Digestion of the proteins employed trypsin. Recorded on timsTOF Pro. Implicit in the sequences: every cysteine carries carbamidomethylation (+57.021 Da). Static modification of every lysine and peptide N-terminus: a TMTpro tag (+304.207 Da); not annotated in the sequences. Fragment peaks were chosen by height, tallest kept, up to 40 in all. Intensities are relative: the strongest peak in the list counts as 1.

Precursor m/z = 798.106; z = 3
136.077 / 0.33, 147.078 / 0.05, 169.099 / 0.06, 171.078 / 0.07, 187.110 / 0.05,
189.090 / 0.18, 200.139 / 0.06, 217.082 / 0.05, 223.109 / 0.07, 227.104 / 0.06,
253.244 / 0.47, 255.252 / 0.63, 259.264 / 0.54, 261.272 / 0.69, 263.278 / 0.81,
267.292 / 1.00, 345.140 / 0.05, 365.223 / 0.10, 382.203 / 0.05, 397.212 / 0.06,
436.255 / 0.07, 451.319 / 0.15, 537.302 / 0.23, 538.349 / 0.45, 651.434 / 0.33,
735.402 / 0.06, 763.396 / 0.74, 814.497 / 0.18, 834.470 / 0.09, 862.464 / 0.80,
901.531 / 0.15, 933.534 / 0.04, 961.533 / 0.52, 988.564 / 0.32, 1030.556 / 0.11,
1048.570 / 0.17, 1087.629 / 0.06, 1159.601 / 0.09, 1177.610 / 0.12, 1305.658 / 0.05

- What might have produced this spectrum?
  MTPEVVSEQVSSYLSK (99%)

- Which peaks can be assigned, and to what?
  y1 +K 451.319, y2 +S 538.349, y3 +L 651.434, y4 +Y 814.497, y5 +S 901.531, y6 +S 988.564, y7 +V 1087.629, b1 +M 436.255, b2 +T 537.302, b4 +PE 763.396, b5 +V 862.464, b6 +V 961.533, b7 +S 1048.570, b8 +E 1177.610, b9 +Q 1305.658, b7-H2O 1030.556, b8-H2O 1159.601, a4 735.402, a5 834.470, a6 933.534, internal SE 217.082, internal PE 227.104, internal SEQ 345.140, imm(Y) 136.077

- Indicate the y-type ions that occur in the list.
  y1, y2, y3, y4, y5, y6 and y7.